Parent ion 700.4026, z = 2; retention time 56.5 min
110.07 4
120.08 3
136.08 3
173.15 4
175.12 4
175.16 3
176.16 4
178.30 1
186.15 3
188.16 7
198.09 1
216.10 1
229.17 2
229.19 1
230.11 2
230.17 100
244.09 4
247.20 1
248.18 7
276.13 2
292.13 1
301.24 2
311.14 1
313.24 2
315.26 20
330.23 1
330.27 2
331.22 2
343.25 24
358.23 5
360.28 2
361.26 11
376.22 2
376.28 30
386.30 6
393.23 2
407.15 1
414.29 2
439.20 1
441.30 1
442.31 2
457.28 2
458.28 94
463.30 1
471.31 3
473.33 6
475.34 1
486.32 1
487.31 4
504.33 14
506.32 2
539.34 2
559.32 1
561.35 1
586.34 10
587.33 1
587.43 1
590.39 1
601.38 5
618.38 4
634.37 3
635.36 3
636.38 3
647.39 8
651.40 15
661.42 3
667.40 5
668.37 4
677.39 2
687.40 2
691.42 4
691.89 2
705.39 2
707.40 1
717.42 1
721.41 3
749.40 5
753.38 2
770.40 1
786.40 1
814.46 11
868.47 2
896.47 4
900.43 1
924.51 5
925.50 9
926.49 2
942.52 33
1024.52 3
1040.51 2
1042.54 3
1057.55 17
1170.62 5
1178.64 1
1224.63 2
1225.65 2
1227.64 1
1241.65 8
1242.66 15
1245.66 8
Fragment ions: y1 +K[TMT6plex] at 376.28, y2 +Q at 504.33, y3 +F at 651.40, y4 +Y at 814.46, y5 +Q at 942.52, y6 +N[Deamidated] at 1057.55, b1 +[TMT6plex]-L at 343.25, b2 +N[Deamidated] at 458.28, b3 +Q at 586.34, b4 +Y at 749.40, b5 +F at 896.47, b6 +Q at 1024.52, y2-H2O at 486.32, y2-NH3 at 487.31, y3-NH3 at 634.37, y5-NH3 at 925.50, y6-NH3 at 1040.51, a1 at 315.26, a4 at 721.41, a5 at 868.47, parent-NH3^2+ at 691.89, N[Deamidated]Q-CO internal at 216.10, N[Deamidated]Q internal at 244.09, FQ internal at 276.13, QY internal at 292.13, YF internal at 311.14, N[Deamidated]QY internal at 407.15, QYF internal at 439.20, immonium F at 120.08, immonium Y at 136.08, cleaved tag at 230.17
Shortlist:
1) [TMT6plex]-LN[Deamidated]QYFQK[TMT6plex] | 99%
Modifications: a TMT 6/10/11-plex tag on the N-terminus, deamidation on N2 and a TMT 6/10/11-plex tag on K7
Molecular formula: C60[13C]8H104N12[15N]2O17
Calculated monoisotopic mass: 1398.7913 Da
Precursor error: -0.5 ppm
Stretches of unproven order: none

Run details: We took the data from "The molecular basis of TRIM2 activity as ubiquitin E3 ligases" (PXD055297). Species in the dataset: Homo sapiens and Mus musculus. The sample: method: TMT isobaric labelling, high pH reversed-phase fractionation, nanoLC-MS/MS DDA; fraction: fraction 3. For digestion, trypsin was used. Acquired with HCD fragmentation.